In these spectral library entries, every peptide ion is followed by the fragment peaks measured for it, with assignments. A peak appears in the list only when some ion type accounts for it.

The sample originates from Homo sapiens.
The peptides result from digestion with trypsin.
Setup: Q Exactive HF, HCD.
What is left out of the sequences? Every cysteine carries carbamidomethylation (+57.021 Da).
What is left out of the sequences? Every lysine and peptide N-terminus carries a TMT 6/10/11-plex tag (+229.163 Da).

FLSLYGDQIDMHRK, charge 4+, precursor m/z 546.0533
110.072 55% "imm H"
120.081 64% "imm F"
136.076 100% "imm Y"
230.170 43% "tag ion"
326.708 5% "y3-NH3 2+"
349.243 8% "a1"
376.276 17% "y1"
377.239 30% "b1"
400.742 22% "y4 2+"
458.255 9% "y5 2+"
462.328 7% "a2"
490.323 32% "b2"
514.797 7% "y6 2+"
515.350 6% "y2-NH3"
549.360 9% "a3"
559.344 32% "b3-H2O"
570.313 7% "y7-NH3 2+"
577.355 64% "b3"
578.827 12% "y7 2+"
636.340 4% "y8 2+"
652.409 5% "y3-NH3"
662.444 11% "a4"
664.850 13% "y9 2+"
672.428 9% "b4-H2O"
690.438 17% "b4"
746.381 4% "y10 2+"
898.476 4% "y5-NH3"
ID confidence: 99%

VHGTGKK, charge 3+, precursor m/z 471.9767
110.072 68% "imm H"
230.170 100% "tag ion"
301.244 22% "a1"
329.238 28% "b1"
376.276 15% "y1"
466.297 7% "b2"
474.816 20% "y5 2+"
543.345 30% "y6 2+"
948.625 10% "y5"
ID confidence: 85%

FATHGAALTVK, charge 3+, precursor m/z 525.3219
110.072 100% "imm H"
120.081 4% "imm F"
167.093 2% "int(HG-CO)"
185.128 2% "int(AL)"
195.088 4% "int(HG)"
230.171 39% "tag ion"
334.689 10% "b4-H2O 2+"
343.695 49% "b4 2+"
363.200 5% "b5-H2O 2+"
372.206 81% "b5 2+"
376.276 42% "y1"
377.239 10% "b1"
407.724 33% "b6 2+"
420.281 4% "a2"
443.243 11% "b7 2+"
448.276 20% "b2"
475.344 24% "y2"
521.329 7% "a3"
531.313 13% "b3-H2O"
549.324 58% "b3"
558.382 3% "y3-H2O"
576.392 29% "y3"
689.476 11% "y4"
743.403 5% "b5"
760.513 6% "y5"
814.441 3% "b6"
ID confidence: 99%